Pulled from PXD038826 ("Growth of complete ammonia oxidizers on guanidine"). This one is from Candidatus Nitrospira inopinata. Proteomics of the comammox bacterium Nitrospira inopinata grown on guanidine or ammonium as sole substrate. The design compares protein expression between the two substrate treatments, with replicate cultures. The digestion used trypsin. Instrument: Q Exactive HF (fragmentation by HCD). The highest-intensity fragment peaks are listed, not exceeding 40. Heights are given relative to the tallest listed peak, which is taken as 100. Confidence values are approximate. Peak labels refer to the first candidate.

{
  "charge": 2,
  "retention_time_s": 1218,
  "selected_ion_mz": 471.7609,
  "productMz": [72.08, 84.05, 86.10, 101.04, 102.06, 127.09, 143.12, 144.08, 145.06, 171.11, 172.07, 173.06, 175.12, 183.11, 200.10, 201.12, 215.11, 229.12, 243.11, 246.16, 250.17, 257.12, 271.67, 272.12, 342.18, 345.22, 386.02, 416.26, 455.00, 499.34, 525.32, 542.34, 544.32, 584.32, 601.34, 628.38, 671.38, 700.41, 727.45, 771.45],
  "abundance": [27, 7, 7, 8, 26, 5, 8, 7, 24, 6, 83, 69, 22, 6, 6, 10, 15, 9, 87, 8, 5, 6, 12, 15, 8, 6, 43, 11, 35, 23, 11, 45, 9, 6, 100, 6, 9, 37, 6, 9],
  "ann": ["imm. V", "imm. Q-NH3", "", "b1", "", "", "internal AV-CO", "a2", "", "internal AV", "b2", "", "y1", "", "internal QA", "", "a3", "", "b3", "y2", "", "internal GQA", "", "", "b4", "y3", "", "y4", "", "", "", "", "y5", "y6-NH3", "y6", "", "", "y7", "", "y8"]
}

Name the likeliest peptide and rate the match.
[+43.0058]-GAAVGQAVAR
Confidence: 85%
Competing matches: nothing close

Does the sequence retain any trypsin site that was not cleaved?
No.

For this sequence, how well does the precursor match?
The calculated m/z comes out at 471.7594, for an error of +3.1 ppm.